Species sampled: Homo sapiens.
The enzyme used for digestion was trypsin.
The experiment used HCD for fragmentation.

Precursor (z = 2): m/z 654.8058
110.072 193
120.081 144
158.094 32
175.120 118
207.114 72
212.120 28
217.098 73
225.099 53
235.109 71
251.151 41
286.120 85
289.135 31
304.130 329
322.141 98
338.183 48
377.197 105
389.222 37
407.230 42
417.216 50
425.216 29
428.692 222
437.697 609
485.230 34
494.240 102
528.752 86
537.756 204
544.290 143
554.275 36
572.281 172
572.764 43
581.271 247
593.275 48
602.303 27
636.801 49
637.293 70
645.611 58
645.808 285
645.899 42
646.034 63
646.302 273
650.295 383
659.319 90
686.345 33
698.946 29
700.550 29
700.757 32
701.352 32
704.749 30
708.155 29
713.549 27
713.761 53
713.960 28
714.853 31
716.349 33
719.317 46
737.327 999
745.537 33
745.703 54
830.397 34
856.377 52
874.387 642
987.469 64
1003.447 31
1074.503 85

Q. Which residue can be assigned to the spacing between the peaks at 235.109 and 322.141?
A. Gap 87.032: serine (S), residue mass 87.032.

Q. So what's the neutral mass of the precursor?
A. First m/z − 1.00728, then × 2: 1307.597 Da.

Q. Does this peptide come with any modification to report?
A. No reportable modification.

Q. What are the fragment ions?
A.
- y7, 737.327
- y8, 874.387
- y8(2+), 437.697
- y6, 650.295
- b3-H2O, 304.130
- y11(2+), 581.271
- y8-H2O(2+), 428.692
- y10(2+), 537.756
- immonium H, 110.072
- b5, 572.281
- immonium F, 120.081
- a5, 544.290
- y1, 175.120
- y3, 377.197
- y9(2+), 494.240
- b3, 322.141
- b6, 659.319
- y10-H2O(2+), 528.752
- y10, 1074.503
- b2-H2O, 217.098
- a2, 207.114
- b2, 235.109
- y9, 987.469
- internal HS, 225.099
- y8-H2O, 856.377
- b4-H2O, 417.216
- internal SLH, 338.183
- y5, 593.275
- y7-H2O, 719.317
- internal LH, 251.151
- b5-H2O, 554.275
- y9-H2O(2+), 485.230
- y1-NH3, 158.094
- b10, 1003.447
- y2-NH3, 289.135
- internal SSLH, 425.216

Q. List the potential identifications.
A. FSSLHSGSEAMR [99%]